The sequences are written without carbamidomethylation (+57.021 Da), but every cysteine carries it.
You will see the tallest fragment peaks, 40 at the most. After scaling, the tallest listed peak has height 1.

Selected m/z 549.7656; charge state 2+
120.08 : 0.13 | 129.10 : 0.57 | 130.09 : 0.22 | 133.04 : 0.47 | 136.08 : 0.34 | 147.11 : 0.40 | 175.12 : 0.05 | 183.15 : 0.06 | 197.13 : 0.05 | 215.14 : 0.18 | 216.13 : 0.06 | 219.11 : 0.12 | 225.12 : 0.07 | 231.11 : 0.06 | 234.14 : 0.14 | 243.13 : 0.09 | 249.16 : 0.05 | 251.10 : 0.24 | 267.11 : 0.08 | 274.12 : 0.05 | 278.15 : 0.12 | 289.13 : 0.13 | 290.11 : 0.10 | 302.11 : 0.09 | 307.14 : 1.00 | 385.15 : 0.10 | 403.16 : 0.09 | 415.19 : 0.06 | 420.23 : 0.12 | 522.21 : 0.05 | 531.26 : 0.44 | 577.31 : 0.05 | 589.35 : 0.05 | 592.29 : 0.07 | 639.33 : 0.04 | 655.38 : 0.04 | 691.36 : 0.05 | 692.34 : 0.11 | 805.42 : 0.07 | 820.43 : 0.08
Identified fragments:
| m/z | ion |
|---|---|
| 147.11 | y1 +K |
| 278.15 | y2 +M |
| 577.31 | y4 +WL |
| 692.34 | y5 +D |
| 820.43 | y6 +K |
| 522.21 | b4 |
| 129.10 | y1-H2O |
| 130.09 | y1-NH3 |
| 251.10 | a2 |
| 415.19 | internal DWL |
| 136.08 | immonium Y |
ID: DYKDWLMK
How sure: 99%
Could also be: -
Modifications: none
Calculated monoisotopic mass: 1097.5216 Da
Mass error: -4.5 ppm
Cleavages seen: 5 of 7
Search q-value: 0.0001
Organism: Mus musculus
Residues whose order the peaks leave open: D1-Y2, W5-L6

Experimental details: The biological material was derived from Mus musculus. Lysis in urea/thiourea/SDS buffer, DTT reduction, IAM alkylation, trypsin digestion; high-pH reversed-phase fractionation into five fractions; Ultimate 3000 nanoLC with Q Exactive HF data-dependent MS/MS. The sample: material: male germ cells; fraction: fraction 3. Digestion protease: trypsin. Tandem mass spectra were obtained on Q Exactive HF by means of HCD fragmentation.